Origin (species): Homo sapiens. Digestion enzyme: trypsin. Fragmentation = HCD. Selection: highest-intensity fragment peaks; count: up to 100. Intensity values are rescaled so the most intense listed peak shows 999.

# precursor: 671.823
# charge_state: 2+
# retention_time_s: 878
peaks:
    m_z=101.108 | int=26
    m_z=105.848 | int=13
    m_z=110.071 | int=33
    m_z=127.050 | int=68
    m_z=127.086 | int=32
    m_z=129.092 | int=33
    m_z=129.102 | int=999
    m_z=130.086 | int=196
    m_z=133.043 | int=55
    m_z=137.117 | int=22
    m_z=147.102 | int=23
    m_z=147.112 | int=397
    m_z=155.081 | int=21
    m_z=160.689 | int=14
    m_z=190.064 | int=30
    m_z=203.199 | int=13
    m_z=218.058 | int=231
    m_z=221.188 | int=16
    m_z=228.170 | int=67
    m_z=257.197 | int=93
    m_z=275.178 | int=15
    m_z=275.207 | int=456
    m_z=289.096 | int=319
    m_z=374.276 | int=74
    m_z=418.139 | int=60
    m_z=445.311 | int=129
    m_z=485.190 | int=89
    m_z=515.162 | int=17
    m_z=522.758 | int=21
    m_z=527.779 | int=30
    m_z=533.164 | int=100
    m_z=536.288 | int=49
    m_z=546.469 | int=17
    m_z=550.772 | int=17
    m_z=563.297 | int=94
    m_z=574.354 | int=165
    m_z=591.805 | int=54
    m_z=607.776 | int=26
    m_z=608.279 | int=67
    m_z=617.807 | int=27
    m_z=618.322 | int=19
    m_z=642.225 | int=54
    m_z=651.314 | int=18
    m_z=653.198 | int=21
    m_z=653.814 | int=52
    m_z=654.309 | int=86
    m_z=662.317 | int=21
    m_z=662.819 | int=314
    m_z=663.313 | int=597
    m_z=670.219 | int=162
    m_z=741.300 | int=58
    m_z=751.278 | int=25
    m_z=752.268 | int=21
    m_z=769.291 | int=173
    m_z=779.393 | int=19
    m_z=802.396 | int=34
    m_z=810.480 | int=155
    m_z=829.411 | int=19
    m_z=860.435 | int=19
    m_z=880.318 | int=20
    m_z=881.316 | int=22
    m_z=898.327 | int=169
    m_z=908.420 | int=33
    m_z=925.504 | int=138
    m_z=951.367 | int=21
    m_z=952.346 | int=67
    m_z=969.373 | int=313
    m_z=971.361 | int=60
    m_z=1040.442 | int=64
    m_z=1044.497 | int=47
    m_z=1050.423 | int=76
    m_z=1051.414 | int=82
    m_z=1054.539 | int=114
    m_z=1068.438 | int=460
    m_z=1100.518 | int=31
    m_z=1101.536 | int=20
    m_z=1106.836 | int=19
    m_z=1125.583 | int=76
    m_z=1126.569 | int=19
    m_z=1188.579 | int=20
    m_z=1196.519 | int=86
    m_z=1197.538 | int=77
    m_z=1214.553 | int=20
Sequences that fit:
* C(+57.02)GAEDHVEAVKK (firm, 99%)
Modified residues: carbamidomethylation on C1
Molecular formula: C55H91N17O20S
Monoisotopic mass: 1341.6347 Da
Share of listed intensity explained: 84%
Precursor neutral mass: 1341.631 Da
Residues whose order the peaks leave open: none
Fragment ions: immonium K at 101.11, immonium H at 110.07, y1-H2O at 129.10, y1-NH3 at 130.09, a1 at 133.04, y1 at 147.11, a2 at 190.06, b2 at 218.06, internal-VK at 228.17, y2-H2O at 257.20, y2 at 275.21, b3 at 289.10, y3 at 374.28, b4 at 418.14, y4 at 445.31, b9++ at 485.19, y9++ at 527.78, b5 at 533.16, y10++ at 563.30, y5 at 574.35, y11++ at 591.81, a6 at 642.23, prec-H2O++ at 662.82, prec-NH3++ at 663.31, b6 at 670.22, a7 at 741.30, b7-H2O at 751.28, b7 at 769.29, y7 at 810.48, b8-H2O at 880.32, b8-H2O iso1 at 881.32, b8 at 898.33, y8 at 925.50, b9-H2O at 951.37, b9 at 969.37, a10 at 1040.44, b10-H2O at 1050.42, y9 at 1054.54, b10 at 1068.44, y10 at 1125.58, b11 at 1196.52